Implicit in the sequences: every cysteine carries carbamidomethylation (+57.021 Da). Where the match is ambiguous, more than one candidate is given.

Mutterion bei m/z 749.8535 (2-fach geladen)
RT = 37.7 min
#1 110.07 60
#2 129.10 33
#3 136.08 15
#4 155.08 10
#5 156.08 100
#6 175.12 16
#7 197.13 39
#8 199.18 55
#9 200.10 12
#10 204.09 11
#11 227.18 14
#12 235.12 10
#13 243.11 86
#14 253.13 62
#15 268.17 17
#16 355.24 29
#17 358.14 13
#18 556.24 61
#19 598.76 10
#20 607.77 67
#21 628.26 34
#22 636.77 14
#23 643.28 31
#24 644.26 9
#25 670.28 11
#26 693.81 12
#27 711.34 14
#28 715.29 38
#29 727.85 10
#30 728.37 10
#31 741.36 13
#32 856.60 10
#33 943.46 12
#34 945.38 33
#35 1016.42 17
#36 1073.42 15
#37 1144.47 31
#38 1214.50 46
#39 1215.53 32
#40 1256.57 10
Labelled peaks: 156.08 = y1 +H; 243.11 = y2 +S; 358.14 = y3 +D; 556.24 = y5 +PT; 670.28 = y6 +N; 1073.42 = y9 +CDK; 1144.47 = y10 +A; 636.77 = y11++ +Q; 227.18 = b2 +IL; 355.24 = b3 +Q; 943.46 = b8; 1256.57 = b11 +PTD; 628.26 = y11-NH3++; 199.18 = a2; 200.10 = internal QA; 110.07 = imm H
Top candidate: ILQACDKNPTDSH
Estimated probability: 99%
Could also be: n/a
Formula: C61H99N19O23S
Calculated monoisotopic mass: 1497.6882 Da
Mass error: +2.8 ppm
Backbone bonds with an ion: 8 of 12
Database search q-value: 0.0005
Source protein: Coatomer subunit alpha (NEMVEDRAFT_v1g187173, A7S9A4)
Residues: 1144-1156
Protein's organism: Nematostella vectensis
Precursor neutral mass: 1497.692 Da

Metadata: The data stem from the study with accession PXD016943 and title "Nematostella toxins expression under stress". Organism: Nematostella vectensis. The study asks how abiotic stress affects venom (toxin) production in the sea anemone Nematostella vectensis from populations along a latitudinal cline. For proteomics, female polyps from a Massachusetts and a North Carolina population were exposed to a combined stress (heat, salinity, UV) or kept at control conditions, and their proteomes were compared by label-free quantification, with control and stress samples run in pairs and technical triplicates. Conditions of this sample: material: whole polyps (3 females pooled); strain: North Carolina population; treatment: control (20 °C, normal conditions). Cleavage enzyme: trypsin. Mass spectrometer Q Exactive, fragmentation HCD.